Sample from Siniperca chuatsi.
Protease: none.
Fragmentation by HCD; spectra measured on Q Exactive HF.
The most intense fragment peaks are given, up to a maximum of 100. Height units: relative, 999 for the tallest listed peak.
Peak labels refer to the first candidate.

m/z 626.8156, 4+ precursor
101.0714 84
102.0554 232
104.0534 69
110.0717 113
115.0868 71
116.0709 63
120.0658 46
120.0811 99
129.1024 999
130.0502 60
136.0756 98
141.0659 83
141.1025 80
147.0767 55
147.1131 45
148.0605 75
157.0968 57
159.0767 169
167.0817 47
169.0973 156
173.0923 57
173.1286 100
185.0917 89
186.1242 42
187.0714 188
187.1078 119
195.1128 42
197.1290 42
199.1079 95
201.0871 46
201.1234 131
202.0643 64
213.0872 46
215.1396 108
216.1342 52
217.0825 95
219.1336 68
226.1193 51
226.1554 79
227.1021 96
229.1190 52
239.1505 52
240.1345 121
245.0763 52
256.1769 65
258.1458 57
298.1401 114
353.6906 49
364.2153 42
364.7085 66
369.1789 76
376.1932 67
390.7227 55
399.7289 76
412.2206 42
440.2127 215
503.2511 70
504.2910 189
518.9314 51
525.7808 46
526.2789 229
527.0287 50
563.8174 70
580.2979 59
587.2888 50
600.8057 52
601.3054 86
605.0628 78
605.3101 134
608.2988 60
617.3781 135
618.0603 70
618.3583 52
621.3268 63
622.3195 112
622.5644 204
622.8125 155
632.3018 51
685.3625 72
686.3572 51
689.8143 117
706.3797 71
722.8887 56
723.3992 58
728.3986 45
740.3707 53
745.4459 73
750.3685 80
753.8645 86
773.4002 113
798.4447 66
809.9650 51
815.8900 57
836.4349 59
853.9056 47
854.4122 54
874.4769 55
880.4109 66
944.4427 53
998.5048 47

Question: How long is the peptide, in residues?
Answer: 21 amino acid residues.

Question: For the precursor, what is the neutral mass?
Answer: Mass (neutral) 2503.233 Da, computed as (m/z − 1.00728) × 4.

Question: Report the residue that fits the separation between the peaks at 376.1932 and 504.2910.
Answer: Subtraction gives 128.0978, which matches the residue mass of lysine (K) (128.0950).

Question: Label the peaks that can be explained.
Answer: 376.19 y3 | 504.29 y4 | 617.38 y5 | 874.48 y7 | 503.25 y8²⁺ | 632.30 y10²⁺ | 689.81 y11²⁺ | 753.86 y12²⁺ | 853.91 y14²⁺ | 740.37 y18³⁺ | 773.40 y19³⁺ | 580.30 y19⁴⁺ | 187.07 b2 | 685.36 b6 | 798.44 b7 | 399.73 b7²⁺ | 563.82 b10²⁺ | 621.33 b11²⁺ | 750.37 b13²⁺ | 815.89 b14²⁺ | 880.41 b15²⁺ | 944.44 b16²⁺ | 728.40 y6-NH3 | 364.22 y6-H2O²⁺ | 364.71 y6-NH3²⁺ | 390.72 b7-H2O²⁺ | 159.08 a2 | 258.15 a3 | 622.32 prec-H2O⁴⁺ | 622.56 prec-NH3⁴⁺ | 101.07 Q immonium | 102.06 E immonium | 104.05 M immonium | 622.81 prec-NH3⁴⁺ iso1 | 854.41 y14²⁺ iso1

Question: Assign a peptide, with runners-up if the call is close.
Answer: GEVDRKLAEKDEEMEQIKRNS, confident, 99%